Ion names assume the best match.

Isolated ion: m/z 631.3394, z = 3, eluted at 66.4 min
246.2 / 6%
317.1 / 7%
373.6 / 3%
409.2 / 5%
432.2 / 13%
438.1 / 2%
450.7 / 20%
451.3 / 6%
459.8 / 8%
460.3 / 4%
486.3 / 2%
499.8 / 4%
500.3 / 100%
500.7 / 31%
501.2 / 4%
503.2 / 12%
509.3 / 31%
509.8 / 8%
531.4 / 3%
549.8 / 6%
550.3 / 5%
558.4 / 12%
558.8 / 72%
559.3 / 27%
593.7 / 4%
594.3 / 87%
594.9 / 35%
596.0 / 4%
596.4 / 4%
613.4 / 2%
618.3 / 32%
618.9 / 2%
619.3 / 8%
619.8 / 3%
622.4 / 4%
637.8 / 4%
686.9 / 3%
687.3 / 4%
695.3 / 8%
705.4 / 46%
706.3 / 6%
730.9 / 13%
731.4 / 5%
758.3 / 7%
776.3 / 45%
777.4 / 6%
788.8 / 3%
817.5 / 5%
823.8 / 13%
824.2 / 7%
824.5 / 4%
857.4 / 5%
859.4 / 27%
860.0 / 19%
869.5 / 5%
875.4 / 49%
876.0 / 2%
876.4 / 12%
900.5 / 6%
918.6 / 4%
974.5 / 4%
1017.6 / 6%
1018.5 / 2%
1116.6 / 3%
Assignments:
500.3	b8-H2O 2+
594.3	b10 2+
558.8	b9 2+
875.4	y9
705.4	y7
776.3	y8
618.3	y6
509.3	b8 2+
859.4	b16 2+
432.2	y4
823.8	b15 2+
730.9	b13 2+
503.2	y5
758.3	y8-H2O
900.5	b7-H2O
706.3	y7 M+1
777.4	y8 M+1
246.2	y2
1017.6	b8
857.4	y9-H2O
817.5	b6
974.5	y10
687.3	y7-H2O
918.6	b7
1116.6	b9
438.1	y9 2+
1018.5	b8 M+1
Proposed sequence: [+304.2071]-LAEAGATVVASDADAAR
How sure: 0.99
Elemental formula: C73[13C]7H135N21[15N]2O29
Monoisotopic mass: 1890.9972 Da
Precursor mass error: -0.4 ppm
Backbone bonds with an ion: 10 of 16
Species: Streptomyces formicae
Order taken from the database: L1-A6, D14-A15

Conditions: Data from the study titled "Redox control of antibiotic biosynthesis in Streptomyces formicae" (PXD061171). Origin (species): Streptomyces formicae. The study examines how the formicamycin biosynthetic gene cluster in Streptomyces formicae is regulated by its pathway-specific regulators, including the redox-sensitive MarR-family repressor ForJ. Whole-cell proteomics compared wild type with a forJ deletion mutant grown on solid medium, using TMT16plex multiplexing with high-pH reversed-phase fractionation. Biomass from SFM agar (5 days, cellophane) lysed in SDS, chloroform/methanol precipitation, trypsin digestion in SDC, TMT16plex labelling, pooled, high-pH reversed-phase fractionation, LC-MS/MS on Orbitrap Eclipse. Recorded for this sample: material: whole-cell biomass; medium: SFM agar; time: 5 days growth. Protease: trypsin. Spectra were acquired by CID fragmentation; the instrument was Orbitrap Eclipse. Low-resolution MS/MS; allow 0.5 m/z on fragment masses.